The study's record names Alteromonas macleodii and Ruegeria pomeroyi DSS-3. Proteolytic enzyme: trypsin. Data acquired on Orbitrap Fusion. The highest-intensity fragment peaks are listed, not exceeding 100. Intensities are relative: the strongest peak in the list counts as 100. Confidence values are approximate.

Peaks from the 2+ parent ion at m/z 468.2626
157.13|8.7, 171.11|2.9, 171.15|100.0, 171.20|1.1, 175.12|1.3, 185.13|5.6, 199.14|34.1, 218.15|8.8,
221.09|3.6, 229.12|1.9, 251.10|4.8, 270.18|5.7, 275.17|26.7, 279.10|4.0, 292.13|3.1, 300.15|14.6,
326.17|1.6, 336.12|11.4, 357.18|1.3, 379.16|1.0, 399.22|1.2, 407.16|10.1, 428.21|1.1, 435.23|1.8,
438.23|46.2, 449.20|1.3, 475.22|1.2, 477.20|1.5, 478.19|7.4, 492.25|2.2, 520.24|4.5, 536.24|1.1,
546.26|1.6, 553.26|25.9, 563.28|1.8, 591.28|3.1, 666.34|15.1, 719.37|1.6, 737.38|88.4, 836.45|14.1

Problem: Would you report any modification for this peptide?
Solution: The answer is no.

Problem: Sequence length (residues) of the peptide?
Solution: It contains 9 residues.

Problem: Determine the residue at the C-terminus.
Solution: K, lysine.

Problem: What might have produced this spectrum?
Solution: VVAIDYGAK
Estimated probability: 0.99

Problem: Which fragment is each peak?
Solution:
- int(AI-CO), 157.13
- int(VA), 171.11
- a2, 171.15
- int(AI), 185.13
- b2, 199.14
- y2, 218.15
- int(YG), 221.09
- int(ID), 229.12
- int(DY-CO), 251.10
- b3, 270.18
- y3, 275.17
- int(DY), 279.10
- int(YGA), 292.13
- int(AID), 300.15
- int(DYG), 336.12
- int(VAID), 399.22
- int(DYGA), 407.16
- y4, 438.23
- int(IDYG), 449.20
- y5-NH3, 536.24
- y5, 553.26
- y6, 666.34
- y7-H2O, 719.37
- y7, 737.38
- y8, 836.45

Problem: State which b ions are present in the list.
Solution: b2 and b3.